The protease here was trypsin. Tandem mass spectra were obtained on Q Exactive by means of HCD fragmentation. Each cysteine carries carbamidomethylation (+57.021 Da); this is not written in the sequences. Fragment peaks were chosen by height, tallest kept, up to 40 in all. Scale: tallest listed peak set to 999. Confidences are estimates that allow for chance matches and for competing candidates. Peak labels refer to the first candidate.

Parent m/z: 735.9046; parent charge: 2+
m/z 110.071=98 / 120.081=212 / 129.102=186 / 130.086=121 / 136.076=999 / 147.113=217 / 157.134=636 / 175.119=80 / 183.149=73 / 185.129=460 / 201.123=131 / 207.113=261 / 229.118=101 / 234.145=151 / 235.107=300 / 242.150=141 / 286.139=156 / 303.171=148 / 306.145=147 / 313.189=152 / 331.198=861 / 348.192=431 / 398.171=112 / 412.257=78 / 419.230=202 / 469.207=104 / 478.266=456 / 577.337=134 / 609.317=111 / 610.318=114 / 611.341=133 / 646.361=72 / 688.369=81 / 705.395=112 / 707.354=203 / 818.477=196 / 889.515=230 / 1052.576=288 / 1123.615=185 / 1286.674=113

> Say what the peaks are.
147.113 is y(1), 234.145 is y(2), 331.198 is y(3), 478.266 is y(4), 577.337 is y(5), 705.395 is y(6), 818.477 is y(7), 889.515 is y(8), 1052.576 is y(9), 1123.615 is y(10), 1286.674 is y(11), 185.129 is b(2), 348.192 is b(3), 419.230 is b(4), 129.102 is y(1)-H2O, 130.086 is y(1)-NH3, 313.189 is y(3)-H2O, 688.369 is y(6)-NH3, 157.134 is a(2), 207.113 is int YA-CO, 235.107 is int YA, 242.150 is int LQ, 306.145 is int AYA, 398.171 is int YAY, 412.257 is int ALQV, 469.207 is int YAYA, 120.081 is Imm-F, 136.076 is Imm-Y

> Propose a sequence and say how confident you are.
AIYAYALQVFPSK (very high, 99%)

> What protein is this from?
Pre-mRNA-processing factor 6 (PRPF6, O94906, Homo sapiens), residues 561 to 573 (other genes whose proteins hold it: 1).

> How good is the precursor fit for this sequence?
The error is +1.9 ppm relative to the theoretical m/z of 735.9032.

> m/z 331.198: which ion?
The ion observed at m/z 331.198 is y(3). It represents the last 3 residues (PSK), charge 1+.